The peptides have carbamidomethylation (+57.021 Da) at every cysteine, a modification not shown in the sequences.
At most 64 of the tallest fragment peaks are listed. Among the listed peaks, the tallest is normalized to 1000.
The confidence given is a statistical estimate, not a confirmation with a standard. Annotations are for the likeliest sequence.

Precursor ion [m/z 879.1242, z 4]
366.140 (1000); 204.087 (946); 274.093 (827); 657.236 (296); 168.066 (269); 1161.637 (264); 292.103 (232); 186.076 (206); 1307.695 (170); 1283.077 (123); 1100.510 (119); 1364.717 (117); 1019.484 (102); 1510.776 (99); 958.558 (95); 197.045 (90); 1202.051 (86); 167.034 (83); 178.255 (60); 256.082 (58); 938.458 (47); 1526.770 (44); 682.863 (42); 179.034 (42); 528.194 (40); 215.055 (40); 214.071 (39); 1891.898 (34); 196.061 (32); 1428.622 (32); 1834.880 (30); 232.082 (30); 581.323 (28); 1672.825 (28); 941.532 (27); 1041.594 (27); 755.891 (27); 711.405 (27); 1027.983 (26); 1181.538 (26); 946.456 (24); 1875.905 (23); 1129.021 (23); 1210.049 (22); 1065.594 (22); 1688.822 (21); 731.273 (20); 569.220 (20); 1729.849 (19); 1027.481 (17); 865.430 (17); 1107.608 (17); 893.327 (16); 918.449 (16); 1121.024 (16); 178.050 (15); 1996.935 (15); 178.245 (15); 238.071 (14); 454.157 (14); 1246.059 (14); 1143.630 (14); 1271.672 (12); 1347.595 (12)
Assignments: -
Best hit: unassigned

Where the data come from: Biological source: Homo sapiens. For digestion, trypsin was used. The instrument was Orbitrap Fusion Lumos, and the fragmentation method was HCD.